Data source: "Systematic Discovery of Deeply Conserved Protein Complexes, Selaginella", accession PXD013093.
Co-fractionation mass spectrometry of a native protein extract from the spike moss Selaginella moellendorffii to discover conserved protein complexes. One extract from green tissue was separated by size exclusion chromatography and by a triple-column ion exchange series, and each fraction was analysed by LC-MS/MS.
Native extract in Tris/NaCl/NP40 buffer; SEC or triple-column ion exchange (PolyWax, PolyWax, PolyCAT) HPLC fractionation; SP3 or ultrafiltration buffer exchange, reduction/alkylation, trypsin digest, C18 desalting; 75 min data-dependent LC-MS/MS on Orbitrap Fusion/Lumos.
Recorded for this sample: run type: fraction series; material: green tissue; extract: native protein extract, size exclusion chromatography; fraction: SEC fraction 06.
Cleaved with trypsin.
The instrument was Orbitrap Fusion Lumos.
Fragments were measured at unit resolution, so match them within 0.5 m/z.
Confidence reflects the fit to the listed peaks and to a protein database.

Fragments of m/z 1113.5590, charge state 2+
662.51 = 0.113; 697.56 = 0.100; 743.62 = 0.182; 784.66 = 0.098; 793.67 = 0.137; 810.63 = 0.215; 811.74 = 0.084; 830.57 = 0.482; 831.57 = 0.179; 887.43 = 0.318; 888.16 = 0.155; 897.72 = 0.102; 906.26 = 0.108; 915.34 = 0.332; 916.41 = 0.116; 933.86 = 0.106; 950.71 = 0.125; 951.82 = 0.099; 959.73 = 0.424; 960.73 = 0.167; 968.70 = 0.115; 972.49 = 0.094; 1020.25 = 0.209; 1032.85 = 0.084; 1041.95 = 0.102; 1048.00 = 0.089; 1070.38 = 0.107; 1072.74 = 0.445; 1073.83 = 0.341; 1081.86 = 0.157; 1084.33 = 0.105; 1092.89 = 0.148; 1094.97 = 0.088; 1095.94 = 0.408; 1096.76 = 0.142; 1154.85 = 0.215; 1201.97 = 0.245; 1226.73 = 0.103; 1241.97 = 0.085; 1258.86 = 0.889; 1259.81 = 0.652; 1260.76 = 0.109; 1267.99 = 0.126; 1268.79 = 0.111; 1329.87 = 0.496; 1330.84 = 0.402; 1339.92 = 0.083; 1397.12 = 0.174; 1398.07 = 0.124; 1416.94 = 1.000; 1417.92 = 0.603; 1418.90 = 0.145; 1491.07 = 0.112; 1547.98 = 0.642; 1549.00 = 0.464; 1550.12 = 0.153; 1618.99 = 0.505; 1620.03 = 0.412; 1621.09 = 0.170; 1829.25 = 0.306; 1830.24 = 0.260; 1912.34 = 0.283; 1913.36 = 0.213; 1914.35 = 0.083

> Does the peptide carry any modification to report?
The answer is no.

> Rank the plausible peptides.
LGINPIAMSAGELESGNAGEPAK
Confidence: secure
Alternative assignments: nothing close

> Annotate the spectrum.
743.62 y8, 830.57 y9, 959.73 y10, 1072.74 y11, 1201.97 y12, 1258.86 y13, 1329.87 y14, 1416.94 y15, 1547.98 y16, 1618.99 y17, 1829.25 y19, 915.34 y19(2+), 810.63 b8, 897.72 b9, 968.70 b10, 1154.85 b12, 1267.99 b13, 793.67 b8-NH3, 950.71 b10-H2O, 811.74 b8 M+1, 831.57 y9 M+1, 960.73 y10 M+1, 1073.83 y11 M+1, 1259.81 y13 M+1, 1268.79 b13 M+1, 1330.84 y14 M+1, 1417.92 y15 M+1, 1549.00 y16 M+1, 1620.03 y17 M+1, 1830.24 y19 M+1

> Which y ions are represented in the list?
y8, y9, y10, y11, y12, y13, y14, y15, y16, y17 and y19.